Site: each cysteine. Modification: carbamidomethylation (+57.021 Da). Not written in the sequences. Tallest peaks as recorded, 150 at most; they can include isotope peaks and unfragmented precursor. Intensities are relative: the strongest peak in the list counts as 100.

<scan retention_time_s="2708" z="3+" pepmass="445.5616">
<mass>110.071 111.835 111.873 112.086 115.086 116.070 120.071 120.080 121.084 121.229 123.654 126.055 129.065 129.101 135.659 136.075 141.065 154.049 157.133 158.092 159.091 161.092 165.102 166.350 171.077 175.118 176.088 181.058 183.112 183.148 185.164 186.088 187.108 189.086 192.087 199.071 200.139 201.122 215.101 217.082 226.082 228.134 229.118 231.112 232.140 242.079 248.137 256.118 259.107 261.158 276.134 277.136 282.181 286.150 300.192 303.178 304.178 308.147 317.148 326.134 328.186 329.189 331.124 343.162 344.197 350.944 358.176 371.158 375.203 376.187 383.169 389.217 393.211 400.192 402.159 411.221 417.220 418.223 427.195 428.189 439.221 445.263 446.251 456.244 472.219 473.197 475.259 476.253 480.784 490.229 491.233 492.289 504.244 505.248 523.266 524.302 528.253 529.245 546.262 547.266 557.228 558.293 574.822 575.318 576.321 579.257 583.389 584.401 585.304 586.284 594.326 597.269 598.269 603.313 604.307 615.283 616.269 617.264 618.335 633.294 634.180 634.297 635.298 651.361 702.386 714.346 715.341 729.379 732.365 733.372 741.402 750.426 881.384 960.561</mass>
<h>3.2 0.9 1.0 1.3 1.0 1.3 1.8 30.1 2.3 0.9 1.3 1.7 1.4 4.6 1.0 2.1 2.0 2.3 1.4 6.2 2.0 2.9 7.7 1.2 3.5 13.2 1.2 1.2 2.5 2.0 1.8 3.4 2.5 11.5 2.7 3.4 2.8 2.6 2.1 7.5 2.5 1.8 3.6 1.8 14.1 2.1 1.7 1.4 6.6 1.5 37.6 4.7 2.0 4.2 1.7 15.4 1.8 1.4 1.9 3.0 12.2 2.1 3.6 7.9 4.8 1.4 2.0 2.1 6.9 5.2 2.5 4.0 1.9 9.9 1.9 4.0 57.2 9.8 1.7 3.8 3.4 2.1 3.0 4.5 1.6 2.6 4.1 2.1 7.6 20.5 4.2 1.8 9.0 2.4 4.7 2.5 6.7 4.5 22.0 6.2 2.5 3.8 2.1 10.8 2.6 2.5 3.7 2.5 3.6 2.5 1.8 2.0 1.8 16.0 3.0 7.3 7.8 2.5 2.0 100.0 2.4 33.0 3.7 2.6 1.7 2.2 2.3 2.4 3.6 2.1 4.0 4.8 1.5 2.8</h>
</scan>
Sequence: FQVDLVSENAGR [99%]
Calculated mass: 1333.6626 Da
Share of listed intensity explained: 74%
From protein: Solute carrier family 12 member 2 (SLC12A2, P55011)
Location: 81-92
Neutral mass: 1333.663 Da
Fragment ions: 633.294 (y6), 417.220 (y4), 276.134 (b2), 634.297 (y6 iso1), 120.080 (Imm-F), 546.262 (y5), 490.229 (b4), 603.313 (b5), 303.178 (y3), 232.140 (y2), 175.118 (y1), 328.186 (internal-VDL), 189.086 (internal-SE-CO), 575.318 (a5), 400.192 (y4-NH3), 418.223 (y4 iso1), 343.162 (internal-QVD), 616.269 (y6-NH3), 217.082 (internal-SE), 615.283 (y6-H2O), 375.203 (b3), 528.253 (y5-H2O), 259.107 (b2-NH3), 158.092 (y1-NH3), 547.266 (y5 iso1), 277.136 (b2 iso1), 456.244 (internal-QVDL), 491.233 (b4 iso1), 286.150 (y3-NH3), 635.298 (y6 iso2), 585.304 (b5-H2O), 229.118 (internal-DL), 331.124 (internal-SEN), 732.365 (y7), 199.071 (internal-SE-H2O), 186.088 (internal-NA), 200.139 (internal-QV-CO), 576.321 (a5 iso1), 201.122 (internal-DL-CO), 586.284 (b5-NH3), 187.108 (internal-VS), 715.341 (y7-NH3), 121.084 (Imm-F iso1), 714.346 (y7-H2O), 733.372 (y7 iso1), 215.101 (internal-VD), 329.189 (internal-VDL iso1), 282.181 (internal-LVS-H2O), 358.176 (b3-NH3), 317.148 (y6 2+), 402.159 (internal-SENA), 304.178 (y3 iso1), 228.134 (internal-QV), 300.192 (internal-LVS), 248.137 (a2), 702.386 (b6), 472.219 (b4-H2O), 129.065 (internal-AG), 308.147 (y6-H2O 2+), 112.086 (Imm-R-NH3)

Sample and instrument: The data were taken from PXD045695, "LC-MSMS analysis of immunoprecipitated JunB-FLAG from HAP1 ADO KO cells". Material from Homo sapiens was analysed. Conditions of this sample: strain: HAP1; material: cells; genotype: ADO knockout, transfected with JUNB-FLAG plasmid; health: chronic myelogenous leukemia derived cell line; treatment: non-targeting control siRNA; dose: 25 nM siRNA; medium: IMDM; extract: JUNB-FLAG immunoprecipitation (Flag-Trap), Arg-C digest. Acquisition: HCD on Orbitrap Eclipse.